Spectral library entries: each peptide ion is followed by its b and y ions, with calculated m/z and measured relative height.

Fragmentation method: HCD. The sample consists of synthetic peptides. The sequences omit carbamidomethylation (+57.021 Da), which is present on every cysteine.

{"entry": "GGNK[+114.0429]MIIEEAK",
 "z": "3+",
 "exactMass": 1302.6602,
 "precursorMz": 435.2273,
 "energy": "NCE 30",
 "peaks": [[115.050,110,"b2"],[147.113,170,"y1"],[218.150,370,"y2"],[229.093,60,"b3"],[236.119,70,"b4++"],[295.163,60,"y5++"],[301.639,20,"b5++"],[347.193,190,"y3"],[351.705,10,"y6++"],[358.181,20,"b6++"],[471.231,310,"b4"],[476.235,579,"y4"],[538.294,40,"y8++"],[589.319,999,"y5"],[595.316,30,"y9++"],[602.271,549,"b5"],[702.403,330,"y6"],[715.356,160,"b6"],[833.444,60,"y7"]]}

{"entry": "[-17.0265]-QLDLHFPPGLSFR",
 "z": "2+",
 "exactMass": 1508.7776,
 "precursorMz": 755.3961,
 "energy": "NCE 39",
 "peaks": [[175.119,90,"y1"],[225.123,30,"b2"],[322.187,20,"y2"],[338.692,20,"y6++"],[340.150,60,"b3"],[387.219,40,"y7++"],[409.219,30,"y3"],[453.234,10,"b4"],[522.303,10,"y4"],[579.325,50,"y5"],[590.293,360,"b5"],[676.378,160,"y6"],[737.362,40,"b6"],[773.430,999,"y7"],[920.499,300,"y8"],[1057.558,50,"y9"]]}

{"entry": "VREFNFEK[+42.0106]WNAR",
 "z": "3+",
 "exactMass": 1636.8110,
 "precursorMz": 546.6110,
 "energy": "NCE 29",
 "peaks": [[175.119,70,"y1"],[246.156,60,"y2"],[256.177,30,"b2"],[273.643,30,"y4++"],[323.669,50,"b5++"],[358.696,120,"y5++"],[360.199,300,"y3"],[385.219,30,"b3"],[397.203,30,"b6++"],[496.751,30,"y7++"],[532.288,80,"b4"],[546.278,999,"y4"],[639.817,20,"b9++"],[646.331,490,"b5"],[716.384,689,"y5"],[769.879,10,"y11++"],[793.399,250,"b6"],[845.426,210,"y6"],[922.442,240,"b7"],[992.495,30,"y7"],[1092.547,100,"b8"]]}

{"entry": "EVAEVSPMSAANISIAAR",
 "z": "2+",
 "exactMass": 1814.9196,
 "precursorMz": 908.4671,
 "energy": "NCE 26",
 "peaks": [[175.119,20,"y1"],[229.118,90,"b2"],[246.156,20,"y2"],[300.155,200,"b3"],[317.193,70,"y3"],[429.198,280,"b4"],[430.277,30,"y4"],[517.309,110,"y5"],[528.266,110,"b5"],[601.322,150,"y12++"],[615.298,90,"b6"],[630.393,30,"y6"],[644.838,110,"y13++"],[694.372,10,"y14++"],[744.436,80,"y7"],[794.412,20,"y16++"],[815.473,110,"y8"],[886.510,100,"y9"],[973.543,130,"y10"],[1072.498,10,"b11"],[1104.583,50,"y11"],[1201.636,999,"y12"],[1288.668,859,"y13"],[1299.625,20,"b13"],[1387.736,200,"y14"],[1516.779,40,"y15"],[1587.816,30,"y16"]]}

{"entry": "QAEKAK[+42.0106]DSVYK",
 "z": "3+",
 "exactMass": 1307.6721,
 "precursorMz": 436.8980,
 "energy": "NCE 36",
 "peaks": [[147.113,939,"y1"],[310.176,999,"y2"],[391.208,40,"y6++"],[409.245,120,"y3"],[490.774,130,"y8++"],[496.277,310,"y4"],[528.278,390,"b5"],[611.304,340,"y5"],[781.409,160,"y6"],[852.446,260,"y7"],[980.541,30,"y8"]]}